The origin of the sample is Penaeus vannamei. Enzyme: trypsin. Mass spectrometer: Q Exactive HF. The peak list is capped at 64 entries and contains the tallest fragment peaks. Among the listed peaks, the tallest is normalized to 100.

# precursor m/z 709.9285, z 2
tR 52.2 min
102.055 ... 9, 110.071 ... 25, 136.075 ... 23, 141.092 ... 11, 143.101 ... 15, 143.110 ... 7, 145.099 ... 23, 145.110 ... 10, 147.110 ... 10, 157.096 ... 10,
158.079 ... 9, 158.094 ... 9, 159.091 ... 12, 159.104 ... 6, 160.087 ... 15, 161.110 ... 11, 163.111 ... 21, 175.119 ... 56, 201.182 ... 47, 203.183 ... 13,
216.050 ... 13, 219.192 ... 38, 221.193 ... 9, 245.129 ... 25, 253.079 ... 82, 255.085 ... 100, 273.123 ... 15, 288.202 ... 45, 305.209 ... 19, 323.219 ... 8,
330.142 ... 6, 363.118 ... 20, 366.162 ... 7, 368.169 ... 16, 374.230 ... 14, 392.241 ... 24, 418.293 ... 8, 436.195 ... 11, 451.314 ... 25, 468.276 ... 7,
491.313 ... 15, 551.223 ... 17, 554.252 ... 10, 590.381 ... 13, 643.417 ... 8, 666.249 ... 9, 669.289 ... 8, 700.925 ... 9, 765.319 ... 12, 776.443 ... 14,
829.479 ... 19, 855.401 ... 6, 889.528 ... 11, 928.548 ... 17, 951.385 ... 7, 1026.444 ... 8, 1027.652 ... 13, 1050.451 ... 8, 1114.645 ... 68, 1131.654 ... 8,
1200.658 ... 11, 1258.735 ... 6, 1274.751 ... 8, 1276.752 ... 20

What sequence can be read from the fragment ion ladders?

In neutral form, the 2+ precursor at m/z 709.9285 has a mass of 1417.842 Da.

y series, reading in from the C-terminus, initial value water plus a proton (19.018):
y1 175.119: +156.101 = R
y2 288.202: +113.083 = L/I
y 643.417: +355.215 = a stretch of undetermined residues
y 829.479: +186.062 = tentatively W, or A + D, or E + G, order unknown
y 928.548: +99.069 = V
From the last y ion to the whole peptide (MH+): 490.30 = tentatively W, or S + V, after taking off the terminal +304.21, order unknown

The b ions, taken from the N-terminus, build up from a proton (1.007):
b1 392.241: +391.234 = S with the terminal +304.21
b2 491.313: +99.072 = V
b3 590.381: +99.068 = V
b 776.443: +186.062 = tentatively W, or A + D, or E + G, order unknown
b 889.528: +113.085 = L/I
b 1131.654: +242.126 = tentatively E + L/I, order unknown
Difference between MH+ less water and the last b ion: 269.19 = tentatively L/I + R, order unknown

From these steps alone: [iTRAQ8plex]-SVV(186.062 Da)L(242.126 Da)LR. L stands for leucine or isoleucine, which have the same mass.

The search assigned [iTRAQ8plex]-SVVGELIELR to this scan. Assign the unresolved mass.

186.062 = GE (calculated 186.064)
242.126 = IE (calculated 242.127)
Peptide mass: 1417.845 Da (calculated).

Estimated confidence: very strong, 99%
Ions assigned:
102.06	immonium E
158.09	y1-NH3
175.12	y1
288.20	y2
392.24	b1
491.31	b2
590.38	b3
643.42	y5
700.93	prec-H2O²⁺
776.44	b5
829.48	y7
889.53	b6
928.55	y8
1131.65	b8